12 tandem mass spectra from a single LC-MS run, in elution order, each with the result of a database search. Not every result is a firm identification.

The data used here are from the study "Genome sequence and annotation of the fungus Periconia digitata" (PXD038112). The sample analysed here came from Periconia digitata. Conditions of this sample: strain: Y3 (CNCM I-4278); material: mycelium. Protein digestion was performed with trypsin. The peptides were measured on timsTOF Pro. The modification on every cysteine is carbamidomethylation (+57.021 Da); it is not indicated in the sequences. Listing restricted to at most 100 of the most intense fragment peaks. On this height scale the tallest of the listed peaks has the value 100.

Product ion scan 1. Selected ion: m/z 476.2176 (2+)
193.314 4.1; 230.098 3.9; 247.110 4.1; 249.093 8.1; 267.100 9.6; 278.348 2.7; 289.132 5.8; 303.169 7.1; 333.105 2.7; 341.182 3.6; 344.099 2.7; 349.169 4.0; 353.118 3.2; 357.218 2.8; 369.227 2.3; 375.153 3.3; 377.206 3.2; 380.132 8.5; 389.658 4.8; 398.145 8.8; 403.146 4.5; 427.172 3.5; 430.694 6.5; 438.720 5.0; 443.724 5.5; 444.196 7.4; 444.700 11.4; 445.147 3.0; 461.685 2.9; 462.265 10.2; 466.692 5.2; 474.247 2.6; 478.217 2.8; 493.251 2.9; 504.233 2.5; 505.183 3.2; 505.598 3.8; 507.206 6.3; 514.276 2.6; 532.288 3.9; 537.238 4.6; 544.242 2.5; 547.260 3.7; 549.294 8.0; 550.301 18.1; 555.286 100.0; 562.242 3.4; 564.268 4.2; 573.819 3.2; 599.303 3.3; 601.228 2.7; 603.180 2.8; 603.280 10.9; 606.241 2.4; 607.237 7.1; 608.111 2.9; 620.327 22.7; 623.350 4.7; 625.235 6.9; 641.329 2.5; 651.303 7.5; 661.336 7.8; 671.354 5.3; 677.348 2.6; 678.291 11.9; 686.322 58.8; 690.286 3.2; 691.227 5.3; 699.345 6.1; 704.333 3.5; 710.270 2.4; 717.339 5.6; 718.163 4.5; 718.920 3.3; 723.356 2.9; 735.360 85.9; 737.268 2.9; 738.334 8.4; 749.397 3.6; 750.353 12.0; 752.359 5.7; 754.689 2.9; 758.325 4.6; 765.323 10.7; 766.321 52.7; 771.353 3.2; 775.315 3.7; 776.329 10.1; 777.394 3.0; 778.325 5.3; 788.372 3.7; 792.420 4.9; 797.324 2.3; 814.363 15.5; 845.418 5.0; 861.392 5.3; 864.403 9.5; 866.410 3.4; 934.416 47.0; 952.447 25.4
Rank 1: SEDASSSLR
Est. probability: 75%
Peak labels:
* 462.265 = y4
* 549.294 = y5
* 620.327 = y6
* 735.360 = y7
* 864.403 = y8
* 403.146 = b4
* 357.218 = y3-H2O
* 717.339 = y7-H2O

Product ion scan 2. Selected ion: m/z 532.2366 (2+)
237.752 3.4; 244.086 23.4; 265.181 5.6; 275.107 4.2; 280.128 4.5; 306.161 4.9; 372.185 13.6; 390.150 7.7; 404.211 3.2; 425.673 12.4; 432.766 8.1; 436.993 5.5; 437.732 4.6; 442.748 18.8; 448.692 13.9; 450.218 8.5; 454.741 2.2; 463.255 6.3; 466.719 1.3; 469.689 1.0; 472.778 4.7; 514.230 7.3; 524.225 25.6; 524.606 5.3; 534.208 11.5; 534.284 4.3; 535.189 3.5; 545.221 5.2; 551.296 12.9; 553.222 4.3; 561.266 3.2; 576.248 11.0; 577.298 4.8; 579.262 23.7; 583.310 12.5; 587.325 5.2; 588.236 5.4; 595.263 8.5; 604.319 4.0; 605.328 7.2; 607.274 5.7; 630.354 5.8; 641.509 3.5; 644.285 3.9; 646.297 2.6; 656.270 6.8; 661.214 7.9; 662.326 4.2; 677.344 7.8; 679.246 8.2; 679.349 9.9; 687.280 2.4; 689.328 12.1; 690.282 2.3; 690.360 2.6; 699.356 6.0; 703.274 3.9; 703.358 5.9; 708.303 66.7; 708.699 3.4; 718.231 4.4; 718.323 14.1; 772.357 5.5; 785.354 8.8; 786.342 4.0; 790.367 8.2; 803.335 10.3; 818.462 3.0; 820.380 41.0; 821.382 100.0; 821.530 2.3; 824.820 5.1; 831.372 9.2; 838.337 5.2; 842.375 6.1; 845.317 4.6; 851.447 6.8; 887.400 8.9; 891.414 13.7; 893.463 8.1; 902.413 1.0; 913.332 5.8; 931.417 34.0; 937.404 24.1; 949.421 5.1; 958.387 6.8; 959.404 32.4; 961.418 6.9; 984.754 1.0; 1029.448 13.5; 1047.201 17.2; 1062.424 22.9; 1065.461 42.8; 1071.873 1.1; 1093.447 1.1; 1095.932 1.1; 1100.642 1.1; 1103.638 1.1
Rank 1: unassigned

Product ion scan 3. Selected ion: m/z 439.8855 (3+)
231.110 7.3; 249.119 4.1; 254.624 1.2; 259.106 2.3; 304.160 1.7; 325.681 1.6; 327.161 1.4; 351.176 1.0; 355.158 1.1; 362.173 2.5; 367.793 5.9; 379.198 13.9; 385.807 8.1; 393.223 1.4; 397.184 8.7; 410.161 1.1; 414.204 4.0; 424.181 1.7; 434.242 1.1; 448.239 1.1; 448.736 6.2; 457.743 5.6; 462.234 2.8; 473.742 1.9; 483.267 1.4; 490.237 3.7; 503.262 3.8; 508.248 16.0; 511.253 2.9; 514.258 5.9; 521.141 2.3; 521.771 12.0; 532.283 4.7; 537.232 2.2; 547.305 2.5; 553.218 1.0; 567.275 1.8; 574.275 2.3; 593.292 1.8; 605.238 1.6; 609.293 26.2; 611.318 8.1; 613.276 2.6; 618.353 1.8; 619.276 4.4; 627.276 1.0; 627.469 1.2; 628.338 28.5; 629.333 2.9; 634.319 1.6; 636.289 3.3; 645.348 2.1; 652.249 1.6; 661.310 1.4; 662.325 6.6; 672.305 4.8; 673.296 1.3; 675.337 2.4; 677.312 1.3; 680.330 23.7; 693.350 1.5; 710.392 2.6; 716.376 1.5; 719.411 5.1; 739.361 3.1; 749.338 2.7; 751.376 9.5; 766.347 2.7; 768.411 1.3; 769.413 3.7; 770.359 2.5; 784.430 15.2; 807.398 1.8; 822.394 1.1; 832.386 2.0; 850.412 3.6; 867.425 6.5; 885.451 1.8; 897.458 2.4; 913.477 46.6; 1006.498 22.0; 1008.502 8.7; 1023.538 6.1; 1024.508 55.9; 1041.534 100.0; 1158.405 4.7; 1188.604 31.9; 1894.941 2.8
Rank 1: EFQERPQVER
Est. probability: 95%
Chemical formula: C56H88N18O19
Calculated mass: 1316.6473 Da
Mass error: -9.6 ppm
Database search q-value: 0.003
Stretches of unproven order: P6-V8, E9-R10
Peak labels:
* 304.160 = y2
* 628.338 = y5
* 784.430 = y6
* 913.477 = y7
* 1041.534 = y8
* 1188.604 = y9
* 514.258 = y4-NH3
* 611.318 = y5-NH3
* 448.239 = y7-H2O^2
* 448.736 = y7-NH3^2
* 1023.538 = y8-H2O
* 1024.508 = y8-NH3
* 259.106 = b2-H2O
* 672.305 = b5-H2O
* 673.296 = b5-NH3
* 249.119 = a2
* 414.204 = int(QER)

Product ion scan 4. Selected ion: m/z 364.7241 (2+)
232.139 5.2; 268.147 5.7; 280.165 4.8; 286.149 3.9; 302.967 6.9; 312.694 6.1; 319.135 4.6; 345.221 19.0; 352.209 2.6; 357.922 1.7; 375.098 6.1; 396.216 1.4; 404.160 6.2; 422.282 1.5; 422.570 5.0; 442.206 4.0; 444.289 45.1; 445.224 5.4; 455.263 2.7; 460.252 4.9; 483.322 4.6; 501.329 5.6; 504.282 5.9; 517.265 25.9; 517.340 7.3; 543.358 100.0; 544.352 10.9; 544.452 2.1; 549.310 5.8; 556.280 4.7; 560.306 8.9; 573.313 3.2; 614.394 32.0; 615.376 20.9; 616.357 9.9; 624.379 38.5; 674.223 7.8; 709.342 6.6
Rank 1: NAVVLGR
Est. probability: 95%
Chemical formula: C31H57N11O9
Calculated mass: 727.4341 Da
Mass error: -0.6 ppm
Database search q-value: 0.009
Stretches of unproven order: G6-R7
Peak labels:
* 232.139 = y2
* 345.221 = y3
* 444.289 = y4
* 543.358 = y5
* 614.394 = y6

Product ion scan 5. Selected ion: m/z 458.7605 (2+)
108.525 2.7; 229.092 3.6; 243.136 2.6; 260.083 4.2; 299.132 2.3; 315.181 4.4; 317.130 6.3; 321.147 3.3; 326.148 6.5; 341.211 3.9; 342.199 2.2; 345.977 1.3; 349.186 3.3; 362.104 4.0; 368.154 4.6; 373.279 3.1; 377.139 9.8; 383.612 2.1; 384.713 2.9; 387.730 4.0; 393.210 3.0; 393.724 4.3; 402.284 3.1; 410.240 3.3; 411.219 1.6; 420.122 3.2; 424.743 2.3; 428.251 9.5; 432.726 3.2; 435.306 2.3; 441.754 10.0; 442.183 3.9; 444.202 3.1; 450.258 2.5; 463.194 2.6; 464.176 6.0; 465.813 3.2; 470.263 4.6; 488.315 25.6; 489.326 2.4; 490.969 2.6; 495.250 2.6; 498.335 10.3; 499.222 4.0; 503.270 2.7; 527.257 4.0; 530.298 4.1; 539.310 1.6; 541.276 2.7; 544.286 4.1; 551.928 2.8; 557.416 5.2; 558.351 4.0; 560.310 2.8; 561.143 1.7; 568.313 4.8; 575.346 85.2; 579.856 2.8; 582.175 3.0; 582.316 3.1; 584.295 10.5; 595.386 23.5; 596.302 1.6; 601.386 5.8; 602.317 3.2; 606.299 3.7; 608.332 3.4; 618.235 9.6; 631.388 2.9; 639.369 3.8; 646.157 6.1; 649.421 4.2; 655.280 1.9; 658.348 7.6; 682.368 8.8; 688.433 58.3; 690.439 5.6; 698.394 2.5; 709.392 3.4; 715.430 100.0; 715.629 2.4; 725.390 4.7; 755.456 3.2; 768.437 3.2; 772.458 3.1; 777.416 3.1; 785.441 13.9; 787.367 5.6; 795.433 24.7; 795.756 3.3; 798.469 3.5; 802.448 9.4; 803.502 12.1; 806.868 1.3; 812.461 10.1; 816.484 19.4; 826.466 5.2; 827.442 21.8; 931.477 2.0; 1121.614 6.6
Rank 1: no peptide assigned

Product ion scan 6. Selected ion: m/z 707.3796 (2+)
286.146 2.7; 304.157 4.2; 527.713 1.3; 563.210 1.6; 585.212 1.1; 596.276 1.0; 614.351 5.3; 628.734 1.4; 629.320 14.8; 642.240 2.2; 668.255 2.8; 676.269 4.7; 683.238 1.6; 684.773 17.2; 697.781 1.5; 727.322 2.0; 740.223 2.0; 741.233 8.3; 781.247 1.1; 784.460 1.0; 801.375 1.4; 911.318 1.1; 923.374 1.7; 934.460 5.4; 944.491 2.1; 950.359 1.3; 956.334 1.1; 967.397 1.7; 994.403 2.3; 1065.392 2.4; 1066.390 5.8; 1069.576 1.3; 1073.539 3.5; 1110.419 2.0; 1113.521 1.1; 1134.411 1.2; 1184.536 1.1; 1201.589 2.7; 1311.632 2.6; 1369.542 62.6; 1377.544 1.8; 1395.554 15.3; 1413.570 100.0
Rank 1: IVQECGLPLTGAR
Est. probability: 85%
Chemical formula: C60H104N18O19S
Calculated mass: 1412.7446 Da
Mass error: +0.0 ppm
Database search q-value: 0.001
Stretches of unproven order: I1-V2, G6-L7, P8-R13
Peak labels:
* 614.351 = y6
* 784.460 = y8
* 944.491 = y9
* 1073.539 = y10
* 1201.589 = y11
* 286.146 = y3-NH3

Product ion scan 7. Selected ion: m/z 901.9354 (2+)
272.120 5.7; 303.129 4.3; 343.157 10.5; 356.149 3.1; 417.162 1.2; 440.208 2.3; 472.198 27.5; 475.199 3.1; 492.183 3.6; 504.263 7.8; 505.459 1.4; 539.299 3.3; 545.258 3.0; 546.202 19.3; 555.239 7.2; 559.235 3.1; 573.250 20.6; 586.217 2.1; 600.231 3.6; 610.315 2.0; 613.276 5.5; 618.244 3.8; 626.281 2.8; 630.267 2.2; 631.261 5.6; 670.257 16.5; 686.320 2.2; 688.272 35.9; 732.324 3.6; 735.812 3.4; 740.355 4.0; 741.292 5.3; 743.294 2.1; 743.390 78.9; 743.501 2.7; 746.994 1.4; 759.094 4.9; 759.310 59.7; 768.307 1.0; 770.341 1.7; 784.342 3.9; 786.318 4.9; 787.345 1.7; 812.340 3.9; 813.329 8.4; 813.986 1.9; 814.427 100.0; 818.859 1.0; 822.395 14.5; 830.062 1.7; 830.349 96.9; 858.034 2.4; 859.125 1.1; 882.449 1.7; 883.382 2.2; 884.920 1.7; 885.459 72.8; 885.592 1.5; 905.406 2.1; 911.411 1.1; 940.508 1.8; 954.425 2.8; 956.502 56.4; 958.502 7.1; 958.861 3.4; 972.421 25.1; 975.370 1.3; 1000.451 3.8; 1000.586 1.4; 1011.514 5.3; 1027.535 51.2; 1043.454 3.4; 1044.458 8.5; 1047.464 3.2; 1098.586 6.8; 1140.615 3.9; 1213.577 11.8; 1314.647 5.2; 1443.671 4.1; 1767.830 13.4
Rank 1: none found

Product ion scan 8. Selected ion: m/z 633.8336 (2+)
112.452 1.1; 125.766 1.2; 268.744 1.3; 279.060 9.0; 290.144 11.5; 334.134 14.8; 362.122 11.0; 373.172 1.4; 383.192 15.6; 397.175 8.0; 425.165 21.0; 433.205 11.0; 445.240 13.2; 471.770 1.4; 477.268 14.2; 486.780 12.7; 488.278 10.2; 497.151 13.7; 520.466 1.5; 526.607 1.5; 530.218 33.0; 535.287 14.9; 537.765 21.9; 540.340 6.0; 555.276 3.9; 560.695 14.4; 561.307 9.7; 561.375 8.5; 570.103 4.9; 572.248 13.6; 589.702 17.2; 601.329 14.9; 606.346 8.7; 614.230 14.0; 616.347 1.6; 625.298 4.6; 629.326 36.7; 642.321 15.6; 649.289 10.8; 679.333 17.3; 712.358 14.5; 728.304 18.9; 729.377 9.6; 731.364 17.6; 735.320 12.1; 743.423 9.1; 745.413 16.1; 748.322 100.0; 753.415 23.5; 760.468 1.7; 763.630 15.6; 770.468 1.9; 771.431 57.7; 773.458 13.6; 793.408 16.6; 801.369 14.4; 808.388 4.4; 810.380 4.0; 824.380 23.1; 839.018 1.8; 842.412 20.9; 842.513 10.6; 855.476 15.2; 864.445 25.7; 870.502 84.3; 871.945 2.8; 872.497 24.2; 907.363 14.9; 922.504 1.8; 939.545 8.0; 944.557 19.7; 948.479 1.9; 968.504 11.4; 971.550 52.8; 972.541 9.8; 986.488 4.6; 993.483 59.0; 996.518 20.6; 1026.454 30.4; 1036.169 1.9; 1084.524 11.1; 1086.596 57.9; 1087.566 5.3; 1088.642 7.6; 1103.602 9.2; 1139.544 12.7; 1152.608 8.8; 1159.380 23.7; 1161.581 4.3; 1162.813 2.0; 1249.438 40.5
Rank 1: no reliable match

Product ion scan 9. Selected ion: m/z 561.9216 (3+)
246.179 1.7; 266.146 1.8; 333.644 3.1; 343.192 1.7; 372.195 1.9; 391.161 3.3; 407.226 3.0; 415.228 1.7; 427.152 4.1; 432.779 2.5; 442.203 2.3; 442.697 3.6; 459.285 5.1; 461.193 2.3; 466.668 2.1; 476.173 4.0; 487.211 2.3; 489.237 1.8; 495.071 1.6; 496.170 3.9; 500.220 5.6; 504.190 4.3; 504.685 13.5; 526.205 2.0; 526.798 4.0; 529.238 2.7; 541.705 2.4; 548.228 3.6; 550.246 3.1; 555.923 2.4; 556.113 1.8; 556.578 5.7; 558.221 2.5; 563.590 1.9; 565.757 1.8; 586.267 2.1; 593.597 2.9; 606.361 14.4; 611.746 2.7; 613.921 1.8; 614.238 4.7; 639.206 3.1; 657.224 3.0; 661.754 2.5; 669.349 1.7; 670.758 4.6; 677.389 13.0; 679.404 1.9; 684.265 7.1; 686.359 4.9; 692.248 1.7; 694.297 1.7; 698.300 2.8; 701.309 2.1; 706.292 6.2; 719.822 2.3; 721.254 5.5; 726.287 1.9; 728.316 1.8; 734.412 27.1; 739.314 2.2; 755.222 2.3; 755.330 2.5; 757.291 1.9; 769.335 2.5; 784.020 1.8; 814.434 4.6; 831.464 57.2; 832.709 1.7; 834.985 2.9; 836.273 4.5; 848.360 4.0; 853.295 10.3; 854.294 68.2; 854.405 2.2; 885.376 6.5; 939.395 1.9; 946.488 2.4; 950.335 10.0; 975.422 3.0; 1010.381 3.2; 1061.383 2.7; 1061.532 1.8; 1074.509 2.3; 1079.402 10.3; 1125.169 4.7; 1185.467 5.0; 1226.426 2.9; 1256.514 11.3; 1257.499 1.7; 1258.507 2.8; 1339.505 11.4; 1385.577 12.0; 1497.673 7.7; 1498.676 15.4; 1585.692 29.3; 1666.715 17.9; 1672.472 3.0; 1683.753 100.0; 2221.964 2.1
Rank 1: unassigned

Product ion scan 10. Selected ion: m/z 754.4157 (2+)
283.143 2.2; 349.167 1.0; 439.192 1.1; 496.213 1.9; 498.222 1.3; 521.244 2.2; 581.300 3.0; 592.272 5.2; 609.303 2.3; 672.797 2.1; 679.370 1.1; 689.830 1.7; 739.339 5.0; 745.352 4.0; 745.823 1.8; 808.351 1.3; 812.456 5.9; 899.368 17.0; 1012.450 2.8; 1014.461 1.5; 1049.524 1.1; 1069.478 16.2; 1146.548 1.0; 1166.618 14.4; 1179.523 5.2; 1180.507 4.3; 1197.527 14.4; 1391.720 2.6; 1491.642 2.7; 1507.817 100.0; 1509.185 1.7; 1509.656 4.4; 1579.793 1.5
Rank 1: DLLPAWPVKPSER
Est. probability: 40%
Peak labels:
* 812.456 = y7
* 1166.618 = y10
* 1507.817 = precursor
Likely also present: YFQGLCFAQDMK [z=2] - y5 592.272, b5 609.303, y6 739.339, y9 1069.478

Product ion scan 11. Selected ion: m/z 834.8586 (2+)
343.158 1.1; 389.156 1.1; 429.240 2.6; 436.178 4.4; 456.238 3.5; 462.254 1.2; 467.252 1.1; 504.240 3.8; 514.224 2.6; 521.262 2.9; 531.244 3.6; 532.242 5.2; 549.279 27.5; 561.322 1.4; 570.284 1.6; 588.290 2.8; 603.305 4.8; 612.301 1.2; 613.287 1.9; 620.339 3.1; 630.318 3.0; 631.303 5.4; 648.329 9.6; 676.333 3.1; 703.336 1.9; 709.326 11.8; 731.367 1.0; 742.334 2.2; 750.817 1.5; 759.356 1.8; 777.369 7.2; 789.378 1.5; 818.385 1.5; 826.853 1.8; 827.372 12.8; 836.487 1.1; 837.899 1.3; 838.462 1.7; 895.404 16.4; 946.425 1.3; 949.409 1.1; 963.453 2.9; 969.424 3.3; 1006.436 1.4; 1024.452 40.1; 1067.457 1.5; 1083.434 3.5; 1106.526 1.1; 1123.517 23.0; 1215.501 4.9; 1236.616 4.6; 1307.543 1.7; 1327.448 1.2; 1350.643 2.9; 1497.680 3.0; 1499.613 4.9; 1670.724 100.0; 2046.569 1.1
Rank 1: GLGDLMDMCDVVSEK
Est. probability: 75%
Peak labels:
* 462.254 = y4
* 561.322 = y5
* 343.158 = b4
* 456.238 = b5
* 818.385 = y7-H2O
* 949.409 = y8-H2O

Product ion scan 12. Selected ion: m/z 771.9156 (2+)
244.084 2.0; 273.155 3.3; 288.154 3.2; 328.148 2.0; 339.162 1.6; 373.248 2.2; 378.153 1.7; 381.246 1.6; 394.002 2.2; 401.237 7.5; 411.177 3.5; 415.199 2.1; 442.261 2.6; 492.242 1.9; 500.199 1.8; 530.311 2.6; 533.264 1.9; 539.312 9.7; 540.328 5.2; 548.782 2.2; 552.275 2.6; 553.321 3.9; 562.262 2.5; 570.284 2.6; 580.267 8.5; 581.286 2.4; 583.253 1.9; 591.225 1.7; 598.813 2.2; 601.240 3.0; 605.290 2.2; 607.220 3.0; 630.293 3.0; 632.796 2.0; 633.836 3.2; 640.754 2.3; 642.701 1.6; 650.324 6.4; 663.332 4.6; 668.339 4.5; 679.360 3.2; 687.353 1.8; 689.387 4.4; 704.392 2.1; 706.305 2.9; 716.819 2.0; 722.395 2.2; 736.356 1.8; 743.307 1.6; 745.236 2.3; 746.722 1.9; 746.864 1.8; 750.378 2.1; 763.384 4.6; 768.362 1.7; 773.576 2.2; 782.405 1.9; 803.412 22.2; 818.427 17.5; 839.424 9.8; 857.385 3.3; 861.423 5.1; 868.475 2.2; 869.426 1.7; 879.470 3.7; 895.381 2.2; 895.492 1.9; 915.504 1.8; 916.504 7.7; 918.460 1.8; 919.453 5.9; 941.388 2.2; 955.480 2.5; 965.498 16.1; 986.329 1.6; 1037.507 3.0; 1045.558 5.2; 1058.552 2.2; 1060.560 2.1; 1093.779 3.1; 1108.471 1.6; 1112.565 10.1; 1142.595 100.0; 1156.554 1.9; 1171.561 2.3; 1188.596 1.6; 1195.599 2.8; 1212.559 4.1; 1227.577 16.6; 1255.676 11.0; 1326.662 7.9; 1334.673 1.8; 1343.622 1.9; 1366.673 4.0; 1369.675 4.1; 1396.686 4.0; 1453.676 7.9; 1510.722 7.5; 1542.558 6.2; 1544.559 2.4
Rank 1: SSIIPELGAIMNAAR
Est. probability: 80%
Peak labels:
* 803.412 = y8
* 916.504 = y9
* 1142.595 = y11
* 1255.676 = y12
* 288.154 = b3
* 401.237 = b4
* 868.475 = b9